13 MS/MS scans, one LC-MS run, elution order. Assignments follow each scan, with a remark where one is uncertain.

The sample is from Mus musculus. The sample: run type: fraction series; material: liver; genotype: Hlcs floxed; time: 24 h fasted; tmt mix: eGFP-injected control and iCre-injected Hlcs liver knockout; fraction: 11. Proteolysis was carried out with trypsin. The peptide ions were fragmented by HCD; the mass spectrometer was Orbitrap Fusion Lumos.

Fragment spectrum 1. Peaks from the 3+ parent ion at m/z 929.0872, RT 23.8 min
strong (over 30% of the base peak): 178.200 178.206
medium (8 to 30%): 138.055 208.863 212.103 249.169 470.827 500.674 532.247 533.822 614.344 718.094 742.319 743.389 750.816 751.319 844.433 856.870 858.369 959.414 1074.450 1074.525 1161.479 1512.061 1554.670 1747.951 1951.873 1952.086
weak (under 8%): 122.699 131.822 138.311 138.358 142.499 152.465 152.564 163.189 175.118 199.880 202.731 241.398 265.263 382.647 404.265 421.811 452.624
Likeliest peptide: [TMT6plex]-QQQETTEPGGPGGGASDTGGPDGGGGER (prob. 90%)
Error: +0.4 ppm
Explained intensity: 33%
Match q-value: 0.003
Protein: E3 ubiquitin-protein ligase RING1 (Ring1, O35730)
Precursor neutral mass: 2784.240 Da
Residues whose order the peaks leave open: Q1-Q3, T6-E7, P8-G10, P11-A15, G19-D22, G23-E27
Ions assigned: 175.118 y1 | 212.103 PGG internal | 532.247 y6 | 614.344 b3 | 743.389 b4 | 750.816 y18(2+) | 751.319 y18(2+)+i | 844.433 b5 | 858.369 y10 | 959.414 y11 | 1074.450 y12 | 1074.525 b7 | 1161.479 y13

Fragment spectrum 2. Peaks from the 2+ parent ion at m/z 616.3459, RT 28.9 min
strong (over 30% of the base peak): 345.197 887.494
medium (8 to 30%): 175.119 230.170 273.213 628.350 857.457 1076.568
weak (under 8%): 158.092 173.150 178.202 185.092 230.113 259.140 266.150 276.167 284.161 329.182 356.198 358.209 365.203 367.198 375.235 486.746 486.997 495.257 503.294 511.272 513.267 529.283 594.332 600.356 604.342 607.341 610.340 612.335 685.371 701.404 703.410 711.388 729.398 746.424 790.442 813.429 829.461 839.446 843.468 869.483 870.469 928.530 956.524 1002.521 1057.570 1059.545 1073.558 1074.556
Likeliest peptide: [TMT6plex]-DPSVTQVTR (prob. 99%)
Error: +0.1 ppm
Explained intensity: 80%
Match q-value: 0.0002
Protein: Secretory carrier-associated membrane protein 1 (Scamp1, Q8K021)
Precursor neutral mass: 1230.677 Da
Residues whose order the peaks leave open: none
Ions assigned: 158.092 y1-NH3 | 175.119 y1 | 185.092 PS internal | 230.113 TQ internal | 230.170 intact tag | 259.140 y2-NH3 | 266.150 PSV-H2O internal | 276.167 y2 | 284.161 PSV internal | 329.182 VTQ internal | 345.197 b1 | 358.209 y3-NH3 | 375.235 y3 | 503.294 y4 | 511.272 b3-H2O | 513.267 PSVTQ internal | 529.283 b3 | 600.356 a4 | 604.342 y5 | 607.341 parent-H2O(2+) | 610.340 b4-H2O | 612.335 PSVTQV internal | 628.350 b4 | 701.404 a5 | 703.410 y6 | 711.388 b5-H2O | 729.398 b5 | 790.442 y7 | 829.461 a6 | 839.446 b6-H2O | 857.457 b6 | 869.483 y8-H2O | 870.469 y8-NH3 | 887.494 y8 | 928.530 a7 | 956.524 b7 | 1057.570 b8

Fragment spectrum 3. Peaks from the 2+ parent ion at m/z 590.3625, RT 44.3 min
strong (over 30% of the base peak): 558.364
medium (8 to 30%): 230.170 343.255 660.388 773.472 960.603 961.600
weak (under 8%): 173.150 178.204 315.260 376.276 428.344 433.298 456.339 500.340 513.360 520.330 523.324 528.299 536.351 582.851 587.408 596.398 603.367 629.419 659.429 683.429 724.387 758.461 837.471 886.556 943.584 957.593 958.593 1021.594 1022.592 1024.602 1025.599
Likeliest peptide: [TMT6plex]-LLGM[Oxidation]SGK[TMT6plex] (prob. 99%)
Error: +0.5 ppm
Explained intensity: 68%
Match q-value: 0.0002
Protein: Nucleophosmin (Npm1, Q61937)
Precursor neutral mass: 1178.710 Da
Residues whose order the peaks leave open: none
Ions assigned: 230.170 intact tag | 315.260 a1 | 343.255 b1 | 376.276 y1 | 428.344 a2 | 433.298 y2 | 456.339 b2 | 513.360 b3 | 520.330 y3 | 558.364 parent-CH4SO(2+) | 596.398 b4-CH4SO | 603.367 y4-CH4SO | 660.388 y5-CH4SO | 683.429 b5-CH4SO | 724.387 y5 | 773.472 y6-CH4SO | 837.471 y6

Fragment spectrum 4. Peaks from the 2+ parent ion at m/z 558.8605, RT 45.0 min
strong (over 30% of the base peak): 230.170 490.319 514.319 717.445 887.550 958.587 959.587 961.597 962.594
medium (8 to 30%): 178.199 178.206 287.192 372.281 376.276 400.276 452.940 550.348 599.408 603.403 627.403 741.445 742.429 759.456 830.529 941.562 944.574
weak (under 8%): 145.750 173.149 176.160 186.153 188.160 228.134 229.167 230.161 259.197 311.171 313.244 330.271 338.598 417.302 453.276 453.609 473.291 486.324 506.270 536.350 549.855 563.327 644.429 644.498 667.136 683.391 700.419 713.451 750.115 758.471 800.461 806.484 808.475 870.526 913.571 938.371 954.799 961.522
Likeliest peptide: [TMT6plex]-GLGGLGGK[TMT6plex] (prob. 20%); [TMT6plex]-LGGGLGGK[TMT6plex] (prob. 5%); something unlisted (prob. 75%)
Precursor neutral mass: 1115.706 Da
Ions assigned (best match): 228.134 LGG internal | 230.170 intact tag | 259.197 a1 | 287.192 b1 | 372.281 a2 | 376.276 y1 | 400.276 b2 | 473.291 y3-NH3 | 486.324 a4 | 490.319 y3 | 514.319 b4 | 549.855 parent-H2O(2+) | 550.348 parent-NH3(2+) | 599.408 a5 | 603.403 y4 | 627.403 b5 | 700.419 y6-NH3 | 713.451 a7 | 717.445 y6 | 741.445 b7 | 830.529 y7

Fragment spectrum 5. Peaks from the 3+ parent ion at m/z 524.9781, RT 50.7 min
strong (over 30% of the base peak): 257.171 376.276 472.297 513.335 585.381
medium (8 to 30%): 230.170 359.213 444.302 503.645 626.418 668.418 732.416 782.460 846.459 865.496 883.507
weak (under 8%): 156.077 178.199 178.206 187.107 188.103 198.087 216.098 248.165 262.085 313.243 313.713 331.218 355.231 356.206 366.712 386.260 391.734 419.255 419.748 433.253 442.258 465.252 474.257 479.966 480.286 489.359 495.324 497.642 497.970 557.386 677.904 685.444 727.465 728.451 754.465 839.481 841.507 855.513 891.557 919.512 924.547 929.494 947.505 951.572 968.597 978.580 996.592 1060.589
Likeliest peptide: [TMT6plex]-EILM[Oxidation]NTLHK[TMT6plex] (prob. 99%)
Error: +0.9 ppm
Explained intensity: 84%
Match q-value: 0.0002
Protein: von Willebrand factor A domain-containing protein 8 (Vwa8, Q8CC88)
Precursor neutral mass: 1571.912 Da
Residues whose order the peaks leave open: none
Ions assigned: 188.103 NT-CO internal | 198.087 NT-H2O internal | 216.098 NT internal | 230.170 intact tag | 257.171 y2(2+) | 262.085 M[Oxidation]N internal | 313.713 y3(2+) | 331.218 a1 | 355.231 y4-H2O(2+) | 359.213 b1 | 376.276 y1 | 444.302 a2 | 472.297 b2 | 495.324 y2-H2O | 503.645 parent-CH4SO(3+) | 513.335 y2 | 557.386 a3 | 585.381 b3 | 626.418 y3 | 668.418 b4-CH4SO | 727.465 y4 | 732.416 b4 | 782.460 b5-CH4SO | 841.507 y5 | 846.459 b5 | 883.507 b6-CH4SO | 919.512 a6 | 924.547 y6-CH4SO | 929.494 b6-H2O | 947.505 b6 | 996.592 b7-CH4SO | 1060.589 b7

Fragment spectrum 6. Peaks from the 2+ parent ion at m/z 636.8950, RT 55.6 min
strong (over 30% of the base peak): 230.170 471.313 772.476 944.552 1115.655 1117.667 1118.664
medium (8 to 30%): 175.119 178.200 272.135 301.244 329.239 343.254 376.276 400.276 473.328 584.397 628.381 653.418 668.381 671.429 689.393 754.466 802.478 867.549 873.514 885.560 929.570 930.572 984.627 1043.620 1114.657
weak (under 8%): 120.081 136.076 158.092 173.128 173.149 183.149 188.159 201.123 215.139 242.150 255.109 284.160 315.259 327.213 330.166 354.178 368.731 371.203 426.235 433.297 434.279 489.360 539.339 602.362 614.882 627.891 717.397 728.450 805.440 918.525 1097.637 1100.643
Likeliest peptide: [TMT6plex]-VAAISTIVNR (prob. 99%)
Error: -0.8 ppm
Explained intensity: 57%
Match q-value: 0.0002
Protein: Calcium-independent phospholipase A2-gamma (Pnpla8, Q8K1N1)
Precursor neutral mass: 1271.775 Da
Residues whose order the peaks leave open: none
Ions assigned: 158.092 y1-NH3 | 173.128 IS-CO internal | 175.119 y1 | 201.123 IS internal | 215.139 TI internal | 230.170 intact tag | 272.135 y2-NH3 | 301.244 a1 | 329.239 b1 | 371.203 y3-NH3 | 400.276 b2 | 471.313 b3 | 584.397 b4 | 602.362 y5 | 627.891 parent-H2O(2+) | 628.381 parent-NH3(2+) | 653.418 b5-H2O | 671.429 b5 | 689.393 y6 | 754.466 b6-H2O | 772.476 b6 | 802.478 y7 | 867.549 b7-H2O | 873.514 y8 | 885.560 b7 | 944.552 y9 | 984.627 b8

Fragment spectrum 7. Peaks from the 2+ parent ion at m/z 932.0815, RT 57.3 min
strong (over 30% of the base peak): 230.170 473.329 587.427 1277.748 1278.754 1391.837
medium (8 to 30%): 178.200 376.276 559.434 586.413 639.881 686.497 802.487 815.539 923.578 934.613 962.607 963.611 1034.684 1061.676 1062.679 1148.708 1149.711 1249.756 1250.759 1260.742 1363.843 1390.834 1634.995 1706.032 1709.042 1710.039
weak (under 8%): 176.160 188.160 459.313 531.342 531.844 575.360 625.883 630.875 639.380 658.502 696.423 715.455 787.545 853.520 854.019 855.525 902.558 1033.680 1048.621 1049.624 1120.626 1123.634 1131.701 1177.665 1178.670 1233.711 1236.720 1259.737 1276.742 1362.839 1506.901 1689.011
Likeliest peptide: [TMT6plex]-K[TMT6plex]VEFVSELPK[TMT6plex] (prob. 99%)
Error: -0.1 ppm
Explained intensity: 58%
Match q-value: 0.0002
Protein: Acyl-coenzyme A synthetase ACSM1, mitochondrial (Acsm1, Q91VA0)
Precursor neutral mass: 1862.148 Da
Residues whose order the peaks leave open: none
Ions assigned: 230.170 intact tag | 376.276 y1 | 473.329 y2 | 531.342 b5(2+) | 531.844 b5(2+)+i | 559.434 a1 | 586.413 y3 | 587.427 b1 | 639.380 b7(2+) | 658.502 a2 | 686.497 b2 | 715.455 y4 | 787.545 a3 | 802.487 y5 | 815.539 b3 | 934.613 a4 | 962.607 b4 | 963.611 b4+i | 1033.680 a5 | 1048.621 y7 | 1049.624 y7+i | 1061.676 b5 | 1062.679 b5+i | 1148.708 b6 | 1177.665 y8 | 1249.756 a7 | 1259.737 b7-H2O | 1276.742 y9 | 1277.748 b7 | 1362.839 a8 | 1390.834 b8

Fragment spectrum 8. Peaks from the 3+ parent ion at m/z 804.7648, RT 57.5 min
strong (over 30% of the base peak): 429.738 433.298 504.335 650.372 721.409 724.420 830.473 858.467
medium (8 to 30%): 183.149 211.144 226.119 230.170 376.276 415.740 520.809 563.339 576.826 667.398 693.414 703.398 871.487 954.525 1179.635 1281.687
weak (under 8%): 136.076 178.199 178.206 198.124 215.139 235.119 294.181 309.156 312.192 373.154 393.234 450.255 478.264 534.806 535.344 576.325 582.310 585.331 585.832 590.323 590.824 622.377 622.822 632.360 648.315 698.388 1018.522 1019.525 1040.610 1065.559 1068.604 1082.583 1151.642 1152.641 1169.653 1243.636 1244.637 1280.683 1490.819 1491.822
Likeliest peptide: [TMT6plex]-YGLSAHPITPQM[Oxidation]FGYAGK[TMT6plex] (prob. 99%)
Error: +0.5 ppm
Explained intensity: 93%
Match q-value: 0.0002
Protein: Sterol carrier protein 2 (Scp2, P32020)
Precursor neutral mass: 2411.273 Da
Residues whose order the peaks leave open: P10-Q11
Ions assigned: 136.076 immonium Y | 183.149 PI-CO internal | 198.124 PQ-CO internal | 211.144 PI internal | 215.139 IT internal | 226.119 PQ internal | 230.170 intact tag | 235.119 HP internal | 294.181 PIT-H2O internal | 312.192 PIT internal | 373.154 PQM[Oxidation] internal | 376.276 y1 | 393.234 b1 | 429.738 b6(2+) | 433.298 y2 | 450.255 b2 | 478.264 b7(2+) | 504.335 y3 | 534.806 b8(2+) | 535.344 a3 | 563.339 b3 | 576.325 b9-H2O(2+) | 576.826 b9-H2O(2+)+i | 585.331 b9(2+) | 585.832 b9(2+)+i | 622.377 a4 | 632.360 b4-H2O | 650.372 b4 | 667.398 y4 | 693.414 a5 | 703.398 b5-H2O | 721.409 b5 | 724.420 y5 | 830.473 a6 | 858.467 b6 | 871.487 y6 | 954.525 y7-CH4SO | 1018.522 y7 | 1019.525 y7+i | 1040.610 a8 | 1068.604 b8 | 1082.583 y8-CH4SO | 1151.642 b9-H2O | 1152.641 b9-H2O+i | 1169.653 b9 | 1179.635 y9-CH4SO | 1243.636 y9 | 1244.637 y9+i | 1280.683 y10-CH4SO | 1281.687 y10-CH4SO+i | 1490.819 y12-CH4SO | 1491.822 y12-CH4SO+i

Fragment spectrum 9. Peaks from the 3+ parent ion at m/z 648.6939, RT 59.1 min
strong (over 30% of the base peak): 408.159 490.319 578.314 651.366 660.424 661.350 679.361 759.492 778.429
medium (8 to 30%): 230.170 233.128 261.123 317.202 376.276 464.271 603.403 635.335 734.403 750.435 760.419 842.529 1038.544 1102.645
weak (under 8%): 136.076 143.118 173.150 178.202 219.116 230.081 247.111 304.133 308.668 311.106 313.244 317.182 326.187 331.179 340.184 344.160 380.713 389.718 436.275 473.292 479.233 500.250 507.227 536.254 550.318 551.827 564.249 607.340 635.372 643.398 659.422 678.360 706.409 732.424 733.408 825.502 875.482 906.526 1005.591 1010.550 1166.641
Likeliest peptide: [TMT6plex]-SFNTVPYM[Oxidation]VGINK[TMT6plex] (prob. 99%)
Error: +0.3 ppm
Explained intensity: 88%
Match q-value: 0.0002
Protein: Liver carboxylesterase 1 (Ces1, Q8VCC2)
Precursor neutral mass: 1943.060 Da
Residues whose order the peaks leave open: none
Ions assigned: 136.076 immonium Y | 219.116 M[Oxidation]V-CO internal | 230.170 intact tag | 233.128 PY-CO internal | 247.111 M[Oxidation]V internal | 261.123 PY internal | 304.133 M[Oxidation]VG internal | 311.106 YM[Oxidation] internal | 317.202 b1 | 376.276 y1 | 408.159 PYM[Oxidation] internal | 436.275 a2 | 464.271 b2 | 473.292 y2-NH3 | 490.319 y2 | 507.227 VPYM[Oxidation] internal | 550.318 a3 | 564.249 PYM[Oxidation]VG internal | 578.314 b3 | 603.403 y3 | 643.398 y4-NH3 | 651.366 a4 | 660.424 y4 | 661.350 b4-H2O | 679.361 b4 | 750.435 a5 | 759.492 y5 | 760.419 b5-H2O | 778.429 b5 | 842.529 y6-CH4SO | 875.482 b6 | 906.526 y6 | 1005.591 y7-CH4SO | 1010.550 a7 | 1038.544 b7 | 1102.645 y8-CH4SO | 1166.641 y8

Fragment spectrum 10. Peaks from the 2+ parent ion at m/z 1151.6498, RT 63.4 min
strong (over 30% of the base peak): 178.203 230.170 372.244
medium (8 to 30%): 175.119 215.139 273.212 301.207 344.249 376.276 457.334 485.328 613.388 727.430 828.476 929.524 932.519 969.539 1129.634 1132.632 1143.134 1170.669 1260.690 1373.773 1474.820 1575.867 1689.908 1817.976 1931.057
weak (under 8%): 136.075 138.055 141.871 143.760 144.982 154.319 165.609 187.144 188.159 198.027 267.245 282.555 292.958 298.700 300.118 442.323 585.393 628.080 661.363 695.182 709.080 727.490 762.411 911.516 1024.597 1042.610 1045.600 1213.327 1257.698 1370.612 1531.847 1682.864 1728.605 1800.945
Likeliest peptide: [TMT6plex]-AALQNTTLQSLGLTGGSATIR (prob. 99%)
Error: -0.2 ppm
Explained intensity: 67%
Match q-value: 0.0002
Protein: Tether containing UBX domain for GLUT4 (Aspscr1, Q8VBT9)
Precursor neutral mass: 2301.285 Da
Residues whose order the peaks leave open: G12-L13, G15-I20
Ions assigned: 175.119 y1 | 187.144 TL-CO internal | 215.139 TL internal | 230.170 intact tag | 273.212 a1 | 301.207 b1 | 344.249 a2 | 372.244 b2 | 457.334 a3 | 485.328 b3 | 585.393 a4 | 613.388 b4 | 661.363 y7 | 727.430 b5 | 762.411 y8 | 828.476 b6 | 911.516 b7-H2O | 929.524 b7 | 932.519 y10 | 1024.597 b8-H2O | 1042.610 b8 | 1045.600 y11 | 1132.632 y12 | 1143.134 parent-NH3(2+) | 1170.669 b9 | 1257.698 b10 | 1260.690 y13 | 1373.773 y14 | 1474.820 y15 | 1575.867 y16 | 1689.908 y17 | 1800.945 y18-NH3 | 1817.976 y18 | 1931.057 y19

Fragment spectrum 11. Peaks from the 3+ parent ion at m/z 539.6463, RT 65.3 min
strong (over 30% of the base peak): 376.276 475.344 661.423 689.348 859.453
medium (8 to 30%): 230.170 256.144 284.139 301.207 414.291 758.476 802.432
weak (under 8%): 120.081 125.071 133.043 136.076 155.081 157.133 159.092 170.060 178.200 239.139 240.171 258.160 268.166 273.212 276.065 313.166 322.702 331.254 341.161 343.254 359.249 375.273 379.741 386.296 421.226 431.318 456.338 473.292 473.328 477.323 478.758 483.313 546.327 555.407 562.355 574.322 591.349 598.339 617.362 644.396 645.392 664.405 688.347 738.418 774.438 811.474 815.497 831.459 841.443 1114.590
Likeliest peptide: [TMT6plex]-ALC[Carbamidomethyl]DLGPWVK[TMT6plex] (prob. 99%)
Error: +0.6 ppm
Explained intensity: 87%
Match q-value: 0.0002
Protein: Vitamin K epoxide reductase complex subunit 1-like protein 1 (Vkorc1l1, Q6TEK5)
Precursor neutral mass: 1615.917 Da
Residues whose order the peaks leave open: none
Ions assigned: 133.043 immonium C(cam) | 155.081 GP internal | 159.092 immonium W | 230.170 intact tag | 256.144 PW-CO internal | 268.166 LGP internal | 273.212 a1 | 276.065 C[Carbamidomethyl]D internal | 284.139 PW internal | 301.207 b1 | 322.702 y3-NH3(2+) | 341.161 GPW internal | 359.249 y1-NH3 | 376.276 y1 | 379.741 y4(2+) | 386.296 a2 | 414.291 b2 | 475.344 y2 | 546.327 a3 | 574.322 b3 | 644.396 y3-NH3 | 661.423 y3 | 689.348 b4 | 758.476 y4 | 774.438 a5 | 802.432 b5 | 815.497 y5 | 831.459 a6 | 841.443 b6-H2O | 859.453 b6

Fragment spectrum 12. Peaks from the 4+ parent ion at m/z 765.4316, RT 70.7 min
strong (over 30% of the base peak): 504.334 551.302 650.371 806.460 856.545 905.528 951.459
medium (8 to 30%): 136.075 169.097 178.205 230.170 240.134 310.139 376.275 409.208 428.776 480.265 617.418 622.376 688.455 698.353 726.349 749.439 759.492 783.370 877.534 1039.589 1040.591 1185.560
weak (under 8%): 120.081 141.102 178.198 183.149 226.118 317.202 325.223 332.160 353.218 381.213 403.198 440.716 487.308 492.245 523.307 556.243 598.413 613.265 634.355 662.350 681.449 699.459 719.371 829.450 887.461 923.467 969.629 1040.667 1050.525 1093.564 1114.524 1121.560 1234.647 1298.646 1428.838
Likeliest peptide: [TMT6plex]-SYAVVGVPPDVM[Oxidation]GIGPAYAIPAALQK[TMT6plex] (prob. 99%)
Error: -0.2 ppm
Explained intensity: 77%
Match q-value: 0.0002
Precursor neutral mass: 3057.697 Da
Residues whose order the peaks leave open: P8-I14, G15-Y18
Ions assigned: 136.075 immonium Y | 141.102 PA-CO internal | 169.097 PA internal | 226.118 GPA internal | 230.170 intact tag | 240.134 PAA internal | 310.139 PPD internal | 317.202 b1 | 332.160 PAY internal | 353.218 VGVP internal | 376.275 y1 | 403.198 PAYA internal | 409.208 VPPD internal | 428.776 y6(2+) | 480.265 b2 | 487.308 y2-NH3 | 504.334 y2 | 523.307 a3 | 551.302 b3 | 556.243 PPDVM[Oxidation] internal | 613.265 PPDVM[Oxidation]G internal | 617.418 y3 | 622.376 a4 | 650.371 b4 | 688.455 y4 | 749.439 b5 | 759.492 y5 | 806.460 b6 | 856.545 y6 | 877.534 a7 | 905.528 b7 | 969.629 y7 | 1040.667 y8 | 1428.838 y12
Further peaks fit a co-eluting peptide: [TMT6plex]-IIAATIENAQPILQIDNAR, 3+, precursor 765.11. Ions: 598.413 b4 | 699.459 b5 | 829.450 y7 | 1039.589 y9

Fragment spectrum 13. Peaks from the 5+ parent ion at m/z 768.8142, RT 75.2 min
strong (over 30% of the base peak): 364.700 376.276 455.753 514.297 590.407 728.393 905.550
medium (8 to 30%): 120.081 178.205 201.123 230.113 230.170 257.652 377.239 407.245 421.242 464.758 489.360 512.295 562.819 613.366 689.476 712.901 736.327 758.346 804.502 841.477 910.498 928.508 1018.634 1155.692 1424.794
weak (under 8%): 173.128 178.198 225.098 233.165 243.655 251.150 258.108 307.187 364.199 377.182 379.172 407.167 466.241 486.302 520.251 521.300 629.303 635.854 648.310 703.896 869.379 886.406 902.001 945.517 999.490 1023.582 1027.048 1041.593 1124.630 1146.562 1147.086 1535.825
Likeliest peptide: [TMT6plex]-FHVDISLTQFIQEYSHLQPGDHLTDVTLK[TMT6plex] (prob. 99%)
Error: +1.2 ppm
Explained intensity: 87%
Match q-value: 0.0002
Protein: Lysine--tRNA ligase (Kars1, Q99MN1)
Precursor neutral mass: 3839.035 Da
Residues whose order the peaks leave open: T8-Q9, F10-E13, H16-Q18, P19-D21
Ions assigned: 120.081 immonium F | 173.128 IS-CO internal | 201.123 IS internal | 225.098 SH internal | 230.113 TQ internal | 230.170 intact tag | 251.150 HL internal | 257.652 b2(2+) | 258.108 QE internal | 307.187 b3(2+) | 364.700 b4(2+) | 376.276 y1 | 377.182 TQF internal | 377.239 b1 | 407.167 PGDH internal | 421.242 b5(2+) | 455.753 b6-H2O(2+) | 464.758 b6(2+) | 466.241 SHLQ internal | 486.302 a2 | 489.360 y2 | 512.295 b7-H2O(2+) | 514.297 b2 | 520.251 PGDHL internal | 521.300 b7(2+) | 562.819 b8-H2O(2+) | 590.407 y3 | 613.366 b3 | 635.854 b9(2+) | 689.476 y4 | 703.896 y11-H2O(2+) | 712.901 y11(2+) | 728.393 b4 | 804.502 y5 | 841.477 b5 | 902.001 y14(2+) | 905.550 y6 | 910.498 b6-H2O | 928.508 b6 | 945.517 y15(2+) | 1018.634 y7 | 1023.582 b7-H2O | 1027.048 y16(2+) | 1041.593 b7 | 1124.630 b8-H2O | 1147.086 y18-NH3(2+) | 1155.692 y8 | 1424.794 y11 | 1535.825 y12-NH3